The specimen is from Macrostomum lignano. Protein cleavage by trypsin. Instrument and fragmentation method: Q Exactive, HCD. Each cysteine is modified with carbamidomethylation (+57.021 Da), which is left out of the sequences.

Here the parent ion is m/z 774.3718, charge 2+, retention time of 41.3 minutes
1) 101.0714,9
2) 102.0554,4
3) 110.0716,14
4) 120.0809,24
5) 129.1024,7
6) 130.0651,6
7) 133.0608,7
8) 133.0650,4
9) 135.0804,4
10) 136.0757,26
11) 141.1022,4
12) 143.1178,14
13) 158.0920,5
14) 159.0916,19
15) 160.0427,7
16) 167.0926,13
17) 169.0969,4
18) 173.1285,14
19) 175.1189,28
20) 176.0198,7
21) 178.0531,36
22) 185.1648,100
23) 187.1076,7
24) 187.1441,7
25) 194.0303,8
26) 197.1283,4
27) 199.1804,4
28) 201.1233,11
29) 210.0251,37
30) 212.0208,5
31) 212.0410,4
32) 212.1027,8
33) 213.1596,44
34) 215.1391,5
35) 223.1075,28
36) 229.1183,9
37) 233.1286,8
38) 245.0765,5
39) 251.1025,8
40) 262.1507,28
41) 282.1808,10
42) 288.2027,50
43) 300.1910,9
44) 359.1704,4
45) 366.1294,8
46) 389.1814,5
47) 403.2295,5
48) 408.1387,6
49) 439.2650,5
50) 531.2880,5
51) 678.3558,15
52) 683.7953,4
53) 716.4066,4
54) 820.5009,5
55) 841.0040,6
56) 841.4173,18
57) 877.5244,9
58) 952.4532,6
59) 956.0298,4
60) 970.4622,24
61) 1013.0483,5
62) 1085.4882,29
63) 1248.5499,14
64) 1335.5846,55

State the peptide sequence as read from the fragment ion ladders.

For precursor m/z 774.3718 and charge 2+: neutral mass 1546.729 Da.

In the y series, reading runs from the C-terminus and begins at water plus a proton (19.018):
y1 175.1189: +156.1011 = R
y2 288.2027: +113.0838 = L/I
y3 403.2295: +115.0268 = D
y4 531.2880: +128.0585 = Q
y5 678.3558: +147.0678 = F
y6 841.4173: +163.0615 = Y
y7 970.4622: +129.0449 = E
y8 1085.4882: +115.0260 = D
y9 1248.5499: +163.0617 = Y
y10 1335.5846: +87.0347 = S
From: last y ion; to: whole peptide (MH+); difference: 212.15 = perhaps L/I + V (order unknown)

b ions: N-terminus first, starting mass one proton (1.007):
b2 213.1596: +212.1523 = perhaps L/I + V (order unknown)
b3 300.1910: +87.0314 = S

These steps get as far as {212.1523}SYDEYFQDLR, leaving the gaps open. Each L may be isoleucine.

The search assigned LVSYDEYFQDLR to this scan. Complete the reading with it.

212.1523 Da is LV, whose residues add up to 212.152.
The whole peptide comes to 1546.730 Da, against 1546.729 measured.

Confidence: very strong
Assigned peaks: 101.0714 = Imm-Q, 102.0554 = Imm-E, 120.0809 = Imm-F, 136.0757 = Imm-Y, 158.0920 = y1-17, 169.0969 = int(VS-18), 175.1189 = y1, 185.1648 = a2, 187.1076 = int(VS), 201.1233 = int(DL-28), 213.1596 = b2, 223.1075 = int(SY-28), 229.1183 = int(DL), 245.0765 = int(DE), 251.1025 = int(SY), 282.1808 = b3-18, 288.2027 = y2, 300.1910 = b3, 366.1294 = int(SYD), 403.2295 = y3, 408.1387 = int(YDE), 531.2880 = y4, 678.3558 = y5, 841.4173 = y6, 952.4532 = y7-18, 970.4622 = y7, 1085.4882 = y8, 1248.5499 = y9, 1335.5846 = y10